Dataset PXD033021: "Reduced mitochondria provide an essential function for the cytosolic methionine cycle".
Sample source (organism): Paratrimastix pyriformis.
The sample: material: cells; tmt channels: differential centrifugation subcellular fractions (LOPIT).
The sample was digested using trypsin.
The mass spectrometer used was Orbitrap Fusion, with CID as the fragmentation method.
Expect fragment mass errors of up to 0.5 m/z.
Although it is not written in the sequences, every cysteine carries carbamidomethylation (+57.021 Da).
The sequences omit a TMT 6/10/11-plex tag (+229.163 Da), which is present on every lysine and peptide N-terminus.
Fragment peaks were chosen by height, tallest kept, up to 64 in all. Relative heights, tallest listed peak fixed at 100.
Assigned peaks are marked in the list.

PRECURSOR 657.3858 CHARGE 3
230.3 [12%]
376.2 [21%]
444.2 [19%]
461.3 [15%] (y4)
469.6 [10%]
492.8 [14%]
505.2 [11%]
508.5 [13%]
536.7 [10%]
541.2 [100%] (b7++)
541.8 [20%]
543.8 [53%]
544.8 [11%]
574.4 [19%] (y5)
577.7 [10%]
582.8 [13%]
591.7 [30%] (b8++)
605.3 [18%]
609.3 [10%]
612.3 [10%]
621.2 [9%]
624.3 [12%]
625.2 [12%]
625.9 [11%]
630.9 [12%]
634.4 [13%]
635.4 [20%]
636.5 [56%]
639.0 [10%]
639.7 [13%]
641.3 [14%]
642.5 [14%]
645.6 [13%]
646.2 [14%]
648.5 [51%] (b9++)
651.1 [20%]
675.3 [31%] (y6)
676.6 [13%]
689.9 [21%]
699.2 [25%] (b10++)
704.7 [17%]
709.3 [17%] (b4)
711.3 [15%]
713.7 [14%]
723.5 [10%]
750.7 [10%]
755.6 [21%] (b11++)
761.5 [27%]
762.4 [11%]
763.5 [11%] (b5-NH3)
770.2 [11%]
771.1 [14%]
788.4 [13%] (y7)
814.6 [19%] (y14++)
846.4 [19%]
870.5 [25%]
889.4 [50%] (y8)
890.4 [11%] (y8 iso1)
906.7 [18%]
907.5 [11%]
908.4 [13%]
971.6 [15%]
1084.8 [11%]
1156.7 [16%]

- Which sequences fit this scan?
  LRPLAWDTITIQGTR
ID confidence: 0.99
Competing matches: none

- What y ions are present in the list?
  y4, y5, y6, y7, y8 and y14.

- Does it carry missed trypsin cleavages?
  None present.

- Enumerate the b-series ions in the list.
  b4, b7, b8, b9, b10 and b11.